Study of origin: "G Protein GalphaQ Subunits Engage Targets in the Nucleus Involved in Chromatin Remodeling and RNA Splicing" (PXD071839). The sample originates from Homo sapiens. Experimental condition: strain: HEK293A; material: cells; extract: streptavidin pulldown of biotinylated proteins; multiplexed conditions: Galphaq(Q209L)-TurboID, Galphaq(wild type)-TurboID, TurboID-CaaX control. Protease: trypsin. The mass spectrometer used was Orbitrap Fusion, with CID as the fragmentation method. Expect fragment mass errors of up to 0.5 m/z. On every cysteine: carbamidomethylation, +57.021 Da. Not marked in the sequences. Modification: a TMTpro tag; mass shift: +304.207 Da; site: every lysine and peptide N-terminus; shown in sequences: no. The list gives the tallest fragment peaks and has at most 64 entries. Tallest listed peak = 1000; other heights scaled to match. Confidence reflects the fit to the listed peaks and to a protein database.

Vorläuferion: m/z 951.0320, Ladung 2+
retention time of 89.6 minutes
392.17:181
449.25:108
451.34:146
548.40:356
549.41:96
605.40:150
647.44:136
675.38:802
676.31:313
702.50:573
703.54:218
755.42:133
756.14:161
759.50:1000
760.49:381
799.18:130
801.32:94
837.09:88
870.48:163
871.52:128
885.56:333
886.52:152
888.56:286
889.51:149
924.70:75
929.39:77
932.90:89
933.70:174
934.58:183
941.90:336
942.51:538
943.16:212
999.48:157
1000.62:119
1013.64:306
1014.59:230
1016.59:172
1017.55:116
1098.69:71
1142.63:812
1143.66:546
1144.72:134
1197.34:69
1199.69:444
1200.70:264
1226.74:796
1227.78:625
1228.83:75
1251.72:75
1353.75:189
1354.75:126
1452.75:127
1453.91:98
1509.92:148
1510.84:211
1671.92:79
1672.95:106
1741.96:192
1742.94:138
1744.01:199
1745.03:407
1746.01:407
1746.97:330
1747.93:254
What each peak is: y5 = 759.50; b8 = 1142.63; b4 = 675.38; y9 = 1226.74; y9 13C = 1227.78; y4 = 702.50; b8 13C = 1143.66; b9 = 1199.69; y5 13C = 760.49; y2 = 548.40; p-18^2 = 941.90; b6 = 885.56; b4 13C = 676.31; b7 = 1013.64; y6 = 888.56; b9 13C = 1200.70; b7 13C = 1014.59; y4 13C = 703.54; b11 = 1353.75; b1 = 392.17; y7 = 1016.59; y6-18 = 870.48; y7-17 = 999.48; b6 13C = 886.52; y3 = 605.40; y6 13C = 889.51; y12 = 1509.92; y1 = 451.34; a4 = 647.44; y12^2 or b5-17 = 755.42; y11 = 1452.75; b11 13C = 1354.75; y7-17 13C = 1000.62; y7 13C = 1017.55; b2 = 449.25; y11 13C = 1453.91; y2 13C = 549.41
Call: SGPEPLQEGPGPK [high, 99%]
Formula: C72[13C]14H139N17[15N]4O26
Explained intensity: 71%
Cleavages seen: 10 of 12
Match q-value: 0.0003
Measured neutral mass: 1900.049 Da
Stretches of unproven order: P3-E4, P5-L6